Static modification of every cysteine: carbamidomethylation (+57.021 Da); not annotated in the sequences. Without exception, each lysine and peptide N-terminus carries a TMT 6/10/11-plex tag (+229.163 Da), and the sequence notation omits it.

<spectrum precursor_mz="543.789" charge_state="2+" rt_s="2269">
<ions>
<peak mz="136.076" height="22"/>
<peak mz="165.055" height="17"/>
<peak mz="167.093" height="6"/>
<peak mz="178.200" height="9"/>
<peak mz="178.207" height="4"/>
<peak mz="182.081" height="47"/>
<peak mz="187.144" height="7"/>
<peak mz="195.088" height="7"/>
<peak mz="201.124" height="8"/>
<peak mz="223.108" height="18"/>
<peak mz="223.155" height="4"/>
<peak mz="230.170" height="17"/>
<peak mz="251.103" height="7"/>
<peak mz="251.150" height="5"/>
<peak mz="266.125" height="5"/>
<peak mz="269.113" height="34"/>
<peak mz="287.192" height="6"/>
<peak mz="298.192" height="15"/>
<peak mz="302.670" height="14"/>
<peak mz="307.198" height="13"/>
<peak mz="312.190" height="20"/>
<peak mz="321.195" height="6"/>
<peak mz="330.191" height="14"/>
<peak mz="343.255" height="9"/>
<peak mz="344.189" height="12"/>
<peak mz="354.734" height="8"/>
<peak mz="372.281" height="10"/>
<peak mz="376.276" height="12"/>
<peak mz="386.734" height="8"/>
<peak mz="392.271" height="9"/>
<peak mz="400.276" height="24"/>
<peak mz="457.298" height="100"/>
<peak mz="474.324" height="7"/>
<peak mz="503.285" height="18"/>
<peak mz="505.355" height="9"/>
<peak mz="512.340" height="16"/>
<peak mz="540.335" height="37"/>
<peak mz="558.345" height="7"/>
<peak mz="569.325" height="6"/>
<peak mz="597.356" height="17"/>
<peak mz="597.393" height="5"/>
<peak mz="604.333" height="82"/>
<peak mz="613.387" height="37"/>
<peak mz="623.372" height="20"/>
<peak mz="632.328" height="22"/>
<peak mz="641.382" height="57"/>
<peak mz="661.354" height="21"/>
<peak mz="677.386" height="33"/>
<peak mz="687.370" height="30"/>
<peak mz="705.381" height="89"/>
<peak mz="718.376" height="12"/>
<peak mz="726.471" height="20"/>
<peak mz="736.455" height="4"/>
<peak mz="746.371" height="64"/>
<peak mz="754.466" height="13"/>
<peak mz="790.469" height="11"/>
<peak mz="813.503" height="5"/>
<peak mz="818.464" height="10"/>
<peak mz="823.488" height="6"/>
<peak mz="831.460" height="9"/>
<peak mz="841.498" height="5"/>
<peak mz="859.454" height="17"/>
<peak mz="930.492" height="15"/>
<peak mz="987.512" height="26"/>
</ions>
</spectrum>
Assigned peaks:
182.08 → y1
269.11 → y2
287.19 → b1
400.28 → b2
457.30 → b3
604.33 → b4
705.38 → b5
818.46 → b6
251.10 → y2-H2O
540.34 → b4-CH4SO
641.38 → b5-CH4SO
687.37 → b5-H2O
754.47 → b6-CH4SO
841.50 → b7-CH4SO
372.28 → a2
677.39 → a5
790.47 → a6
136.08 → Y immonium
230.17 → cleaved tag
Rank 1: GLGM[+15.9949]TLSY [99%]
Modified residues: oxidation on M4
Theoretical neutral mass: 1085.5630 Da
Explained intensity: 52%
Observed mass: 1085.563 Da

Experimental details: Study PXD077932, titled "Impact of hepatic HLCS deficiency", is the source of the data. Material from Mus musculus was analysed. Sample details: run type: fraction series; material: liver; genotype: Hlcs floxed; time: 24 h fasted; tmt mix: eGFP-injected control and iCre-injected Hlcs liver knockout; fraction: 1. Proteolysis was carried out with trypsin. Spectra from Orbitrap Fusion Lumos, fragmentation method HCD.